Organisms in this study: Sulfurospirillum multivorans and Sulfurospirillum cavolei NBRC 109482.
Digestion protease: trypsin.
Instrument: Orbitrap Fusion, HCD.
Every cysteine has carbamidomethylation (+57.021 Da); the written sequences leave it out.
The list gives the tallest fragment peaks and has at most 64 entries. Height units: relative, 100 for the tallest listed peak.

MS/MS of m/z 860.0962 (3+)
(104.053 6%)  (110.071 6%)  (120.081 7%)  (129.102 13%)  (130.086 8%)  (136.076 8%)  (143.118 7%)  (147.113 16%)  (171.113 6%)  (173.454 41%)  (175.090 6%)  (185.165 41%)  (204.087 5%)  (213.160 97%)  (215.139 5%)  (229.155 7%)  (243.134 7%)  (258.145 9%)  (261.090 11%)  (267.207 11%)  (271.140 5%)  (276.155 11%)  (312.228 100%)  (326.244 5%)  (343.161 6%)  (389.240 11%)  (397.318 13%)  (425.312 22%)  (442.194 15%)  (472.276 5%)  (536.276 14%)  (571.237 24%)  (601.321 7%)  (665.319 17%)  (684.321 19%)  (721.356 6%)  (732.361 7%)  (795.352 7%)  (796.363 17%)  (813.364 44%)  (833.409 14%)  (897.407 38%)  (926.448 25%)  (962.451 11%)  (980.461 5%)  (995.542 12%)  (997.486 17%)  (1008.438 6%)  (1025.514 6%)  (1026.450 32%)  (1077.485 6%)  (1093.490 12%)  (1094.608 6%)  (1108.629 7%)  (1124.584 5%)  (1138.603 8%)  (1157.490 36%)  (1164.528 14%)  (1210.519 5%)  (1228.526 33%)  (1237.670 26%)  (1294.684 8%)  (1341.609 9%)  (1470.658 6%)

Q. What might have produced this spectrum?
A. VLVIPTNEELEIAMETMEM[+15.9949]IEK
Confidence: firm
Close rivals: none close

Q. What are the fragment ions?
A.
mz,ion
147.11,y1
276.16,y2
389.24,y3
536.28,y4
665.32,y5
796.36,y6
897.41,y7
1026.45,y8
1157.49,y9
1228.53,y10
1341.61,y11
1470.66,y12
1077.49,y18²⁺
213.16,b2
312.23,b3
425.31,b4
995.54,b9
1108.63,b10
1237.67,b11
129.10,y1-H2O
130.09,y1-NH3
258.15,y2-H2O
472.28,y4-CH4SO
601.32,y5-CH4SO
732.36,y6-CH4SO
833.41,y7-CH4SO
962.45,y8-CH4SO
1008.44,y8-H2O
1093.49,y9-CH4SO
1164.53,y10-CH4SO
1210.52,y10-H2O
185.17,a2
397.32,a4
215.14,int EL-CO
243.13,int EL
261.09,int ME
326.24,int LVI
442.19,int PTNE
571.24,int PTNEE
684.32,int PTNEEL
104.05,imm(M)

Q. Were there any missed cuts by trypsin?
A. The peptide contains none.